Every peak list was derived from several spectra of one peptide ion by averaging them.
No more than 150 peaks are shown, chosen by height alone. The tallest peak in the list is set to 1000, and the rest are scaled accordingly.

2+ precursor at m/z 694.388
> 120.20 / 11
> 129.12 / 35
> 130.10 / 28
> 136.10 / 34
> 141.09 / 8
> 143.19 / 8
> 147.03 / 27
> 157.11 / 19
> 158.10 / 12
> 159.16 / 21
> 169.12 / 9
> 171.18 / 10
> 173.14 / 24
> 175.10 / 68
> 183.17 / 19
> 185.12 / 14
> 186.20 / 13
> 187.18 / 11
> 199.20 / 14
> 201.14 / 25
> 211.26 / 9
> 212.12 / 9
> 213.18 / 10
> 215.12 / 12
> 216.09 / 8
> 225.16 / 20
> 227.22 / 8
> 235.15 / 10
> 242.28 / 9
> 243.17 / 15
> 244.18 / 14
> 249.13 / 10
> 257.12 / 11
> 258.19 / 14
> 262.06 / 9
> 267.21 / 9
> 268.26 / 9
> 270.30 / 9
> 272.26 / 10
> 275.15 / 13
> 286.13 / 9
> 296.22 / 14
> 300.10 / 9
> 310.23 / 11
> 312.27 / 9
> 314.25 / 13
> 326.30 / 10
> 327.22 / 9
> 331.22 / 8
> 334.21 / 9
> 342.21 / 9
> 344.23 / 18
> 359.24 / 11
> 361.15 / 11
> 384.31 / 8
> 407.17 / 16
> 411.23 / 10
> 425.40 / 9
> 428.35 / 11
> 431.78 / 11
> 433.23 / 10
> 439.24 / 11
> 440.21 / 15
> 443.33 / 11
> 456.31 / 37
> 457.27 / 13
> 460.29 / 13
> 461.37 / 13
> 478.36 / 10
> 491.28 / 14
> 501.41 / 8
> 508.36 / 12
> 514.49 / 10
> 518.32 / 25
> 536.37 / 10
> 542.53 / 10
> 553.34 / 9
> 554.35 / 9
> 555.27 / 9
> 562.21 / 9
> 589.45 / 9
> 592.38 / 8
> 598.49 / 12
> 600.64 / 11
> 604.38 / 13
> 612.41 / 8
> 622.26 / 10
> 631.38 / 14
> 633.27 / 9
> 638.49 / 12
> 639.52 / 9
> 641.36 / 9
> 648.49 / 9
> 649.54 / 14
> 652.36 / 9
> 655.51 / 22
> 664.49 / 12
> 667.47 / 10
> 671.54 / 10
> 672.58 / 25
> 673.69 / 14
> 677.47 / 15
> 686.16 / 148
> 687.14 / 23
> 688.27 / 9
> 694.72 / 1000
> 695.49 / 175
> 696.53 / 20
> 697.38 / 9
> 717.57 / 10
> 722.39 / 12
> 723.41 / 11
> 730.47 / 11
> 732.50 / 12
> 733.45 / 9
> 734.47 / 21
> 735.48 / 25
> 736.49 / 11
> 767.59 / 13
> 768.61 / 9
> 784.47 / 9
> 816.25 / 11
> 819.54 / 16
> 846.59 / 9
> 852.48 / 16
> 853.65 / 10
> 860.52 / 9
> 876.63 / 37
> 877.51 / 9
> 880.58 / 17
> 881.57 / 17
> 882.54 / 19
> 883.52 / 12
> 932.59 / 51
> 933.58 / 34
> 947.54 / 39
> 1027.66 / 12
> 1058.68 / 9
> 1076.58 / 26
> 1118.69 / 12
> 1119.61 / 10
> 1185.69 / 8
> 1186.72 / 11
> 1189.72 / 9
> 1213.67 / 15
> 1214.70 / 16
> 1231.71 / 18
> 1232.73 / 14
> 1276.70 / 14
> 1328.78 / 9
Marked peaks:
y1 175.10
y3 361.15
y4 508.36
y6 722.39
y8 932.59
y10 1118.69
y11 1231.71
b2 270.30
b4 456.31
b5 553.34
b7 767.59
b8 880.58
b9 1027.66
b11 1213.67
y1-H2O 157.11
y3-NH3 344.23
y4-NH3 491.28
y5-NH3 604.38
y11-NH3 1214.70
b3-NH3 310.23
b4-NH3 439.24
b5-NH3 536.37
b6-H2O 648.49
a1 129.12
a2 242.28
a4 428.35
imm F 120.20
b4 M+1 457.27
y8 M+1 933.58
y10 M+1 1119.61
y11 M+1 1232.73
Putative peptide: RLGEPITLFGER 0.99
Mods: none | Calculated mass: 1386.7619 Da | Intensity explained: 16% | Residues whose order the peaks leave open: G3-E4, G10-E11

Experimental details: Species of origin: Zea mays. For these spectra the fragmentation method was HCD. Fragment tolerance: 0.5 m/z.